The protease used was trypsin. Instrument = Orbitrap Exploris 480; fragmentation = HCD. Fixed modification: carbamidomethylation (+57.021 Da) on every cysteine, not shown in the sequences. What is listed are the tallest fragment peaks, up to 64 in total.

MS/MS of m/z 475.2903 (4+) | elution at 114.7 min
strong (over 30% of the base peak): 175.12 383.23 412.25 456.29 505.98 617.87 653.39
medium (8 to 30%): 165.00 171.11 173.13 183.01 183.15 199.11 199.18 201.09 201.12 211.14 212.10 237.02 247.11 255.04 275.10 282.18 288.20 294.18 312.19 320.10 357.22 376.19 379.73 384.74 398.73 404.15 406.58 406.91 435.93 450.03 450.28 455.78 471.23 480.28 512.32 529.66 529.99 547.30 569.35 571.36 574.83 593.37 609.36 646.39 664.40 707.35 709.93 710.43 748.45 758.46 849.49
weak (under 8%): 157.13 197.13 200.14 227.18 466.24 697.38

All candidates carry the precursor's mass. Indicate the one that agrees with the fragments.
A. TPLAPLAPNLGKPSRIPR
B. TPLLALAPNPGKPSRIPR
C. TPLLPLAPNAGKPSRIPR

A, i.e. TPLAPLAPNLGKPSRIPR. b and y ions that find a matching peak: 18 for A, 6 for B and 5 for C.

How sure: almost certain
Fragment annotation: 171.11: a2, 175.12: y1, 183.15: PL-CO internal, 199.11: b2, 211.14: PL internal, 212.10: PN internal, 282.18: PLA internal, 294.18: b3-H2O, 312.19: b3, 357.22: SRI internal, 383.23: b4, 412.25: y11^3, 435.93: y12^3, 450.03: y17^4, 450.28: y17^4 13C, 455.78: y8^2, 480.28: b5, 505.98: y14^3, 512.32: y9^2, 529.66: y15^3, 529.99: y15^3 13C, 569.35: y10^2, 593.37: b6, 609.36: y11-NH3^2, 617.87: y11^2, 646.39: b7-H2O, 653.39: y12^2, 664.40: b7, 709.93: y13^2, 710.43: y13^2 13C, 748.45: b15-H2O^2, 758.46: y14^2